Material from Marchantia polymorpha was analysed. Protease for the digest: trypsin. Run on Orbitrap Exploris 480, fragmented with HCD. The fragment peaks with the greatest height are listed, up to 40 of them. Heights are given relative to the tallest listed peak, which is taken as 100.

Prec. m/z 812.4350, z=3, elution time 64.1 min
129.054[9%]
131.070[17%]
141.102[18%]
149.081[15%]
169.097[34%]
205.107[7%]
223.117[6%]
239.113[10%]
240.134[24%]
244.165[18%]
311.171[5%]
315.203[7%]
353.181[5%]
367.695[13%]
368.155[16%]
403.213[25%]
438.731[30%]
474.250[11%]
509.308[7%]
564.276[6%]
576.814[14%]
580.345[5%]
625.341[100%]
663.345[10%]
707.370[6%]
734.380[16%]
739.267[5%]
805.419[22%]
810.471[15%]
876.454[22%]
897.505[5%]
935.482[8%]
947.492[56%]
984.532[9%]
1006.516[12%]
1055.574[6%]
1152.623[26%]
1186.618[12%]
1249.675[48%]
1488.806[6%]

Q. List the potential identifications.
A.
1. THEPVVAAAAPAAPPASSPVAVEAPK (prob. 99%)

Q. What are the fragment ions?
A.
141.102  internal-AP-CO
169.097  internal-AP
239.113  b2
240.134  internal-AAP
244.165  y2
311.171  internal-AAAP
315.203  y3
353.181  internal-PPAS
367.695  b7²⁺
368.155  b3
403.213  b8²⁺
438.731  b9²⁺
474.250  b10²⁺
509.308  internal-PVVAAA
564.276  b5
576.814  y12²⁺
625.341  y13²⁺
663.345  b6
734.380  b7
805.419  b8
810.471  y8
876.454  b9
897.505  y9
947.492  b10
984.532  y10
1055.574  y11
1152.623  y12
1186.618  b13
1249.675  y13
1488.806  y16

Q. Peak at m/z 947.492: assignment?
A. Ion b10 is the peak at m/z 947.492: the first 10 residues (THEPVVAAAA), charge 1+.

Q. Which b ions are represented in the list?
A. b2, b3, b5, b6, b7, b8, b9, b10 and b13.

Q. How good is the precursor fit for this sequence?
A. -1.0 ppm, based on a calculated m/z of 812.4358.